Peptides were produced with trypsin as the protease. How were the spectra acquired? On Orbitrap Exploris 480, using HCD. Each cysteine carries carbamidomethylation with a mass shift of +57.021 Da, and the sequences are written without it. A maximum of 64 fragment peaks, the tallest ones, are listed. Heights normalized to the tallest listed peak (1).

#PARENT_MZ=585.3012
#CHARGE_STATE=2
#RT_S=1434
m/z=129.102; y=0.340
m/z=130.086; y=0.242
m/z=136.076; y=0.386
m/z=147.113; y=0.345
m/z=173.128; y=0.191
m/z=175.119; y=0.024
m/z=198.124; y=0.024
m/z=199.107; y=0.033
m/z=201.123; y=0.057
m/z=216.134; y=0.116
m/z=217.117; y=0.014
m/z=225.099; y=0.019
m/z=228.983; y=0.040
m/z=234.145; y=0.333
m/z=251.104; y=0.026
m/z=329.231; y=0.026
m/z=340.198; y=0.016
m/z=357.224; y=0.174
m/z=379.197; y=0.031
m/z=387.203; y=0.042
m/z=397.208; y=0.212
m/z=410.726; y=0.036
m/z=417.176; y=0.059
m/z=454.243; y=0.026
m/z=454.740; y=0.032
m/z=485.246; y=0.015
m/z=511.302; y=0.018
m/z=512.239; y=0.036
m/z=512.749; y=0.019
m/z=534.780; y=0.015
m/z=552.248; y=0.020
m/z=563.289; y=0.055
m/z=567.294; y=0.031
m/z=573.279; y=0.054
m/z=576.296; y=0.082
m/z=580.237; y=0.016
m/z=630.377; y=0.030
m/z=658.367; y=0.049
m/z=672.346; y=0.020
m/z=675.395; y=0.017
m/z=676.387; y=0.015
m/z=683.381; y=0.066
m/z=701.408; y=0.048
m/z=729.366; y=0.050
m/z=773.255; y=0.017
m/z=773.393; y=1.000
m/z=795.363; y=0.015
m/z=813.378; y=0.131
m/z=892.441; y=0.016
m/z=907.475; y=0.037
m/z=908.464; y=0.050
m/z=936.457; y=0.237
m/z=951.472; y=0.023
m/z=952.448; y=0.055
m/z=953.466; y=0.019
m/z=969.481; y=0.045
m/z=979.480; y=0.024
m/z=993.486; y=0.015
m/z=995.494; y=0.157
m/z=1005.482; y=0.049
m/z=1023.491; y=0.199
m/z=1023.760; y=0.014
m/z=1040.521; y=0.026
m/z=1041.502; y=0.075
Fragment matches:
147.11,y(1)
234.15,y(2)
397.21,y(3)
512.24,y(4)
813.38,y(7)
969.48,y(8)
485.25,y(8) 2+
534.78,y(9) 2+
201.12,b(2)
357.22,b(3)
511.30,b(5)
658.37,b(6)
773.39,b(7)
387.20,b(7) 2+
936.46,b(8)
1023.49,b(9)
129.10,y(1)-H2O
130.09,y(1)-NH3
216.13,y(2)-H2O
217.12,y(2)-NH3
379.20,y(3)-H2O
795.36,y(7)-H2O
951.47,y(8)-H2O
952.45,y(8)-NH3
340.20,b(3)-NH3
1005.48,b(9)-H2O
173.13,a(2)
329.23,a(3)
630.38,a(6)
908.46,a(8)
995.49,a(9)
576.30,parent-H2O 2+
251.10,int. YS
417.18,int. PGFD
580.24,int. PGFDY
136.08,immonium Y
Possible sequences:
1. TVRPGFDYSK | 0.99
Theoretical neutral mass: 1168.5877 Da
Mass error: +0.1 ppm
Bonds covered: 8 of 9
Order not shown by the fragments: P4-G5